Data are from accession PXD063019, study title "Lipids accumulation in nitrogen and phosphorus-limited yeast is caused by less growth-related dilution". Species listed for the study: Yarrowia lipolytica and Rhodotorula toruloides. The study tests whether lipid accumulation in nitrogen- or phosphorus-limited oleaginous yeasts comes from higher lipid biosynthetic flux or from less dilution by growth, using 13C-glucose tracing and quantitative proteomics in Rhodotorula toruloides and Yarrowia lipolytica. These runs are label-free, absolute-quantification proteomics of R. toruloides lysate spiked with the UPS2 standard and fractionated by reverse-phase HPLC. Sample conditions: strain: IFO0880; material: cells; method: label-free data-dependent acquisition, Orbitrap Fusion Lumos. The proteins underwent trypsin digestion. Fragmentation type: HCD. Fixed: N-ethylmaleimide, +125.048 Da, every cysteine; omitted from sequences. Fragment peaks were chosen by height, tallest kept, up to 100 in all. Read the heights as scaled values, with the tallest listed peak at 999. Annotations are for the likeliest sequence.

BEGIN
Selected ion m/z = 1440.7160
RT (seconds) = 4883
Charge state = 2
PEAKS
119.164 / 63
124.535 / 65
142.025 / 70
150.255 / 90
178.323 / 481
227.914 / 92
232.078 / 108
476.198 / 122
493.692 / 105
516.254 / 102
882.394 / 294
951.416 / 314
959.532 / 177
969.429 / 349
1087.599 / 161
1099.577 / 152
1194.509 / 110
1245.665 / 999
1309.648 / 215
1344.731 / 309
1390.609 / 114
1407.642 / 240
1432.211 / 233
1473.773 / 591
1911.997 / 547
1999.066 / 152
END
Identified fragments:
- 959.532: y9
- 1087.599: y10 +Q
- 1245.665: y12 +GT
- 1344.731: y13 +V
- 1473.773: y14 +E
- 1911.997: y18
- 1099.577: y21(2+) +QAS
- 1309.648: y25(2+)
- 882.394: b8
- 969.429: b9 +S
- 1407.642: b13
- 951.416: b9-H2O
- 1390.609: b13-NH3
- 1432.211: prec-NH3(2+)
Call: YVGSFEQASPNNIEVGTQADLSDLVVK
Estimated confidence: 90%
Molecular formula: C126H198N32O45 | Monoisotopic mass: 2879.4189 Da | Error: -0.5 ppm | Matched intensity: 75% | Bonds covered: 9 of 26 | Neutral mass: 2879.417 Da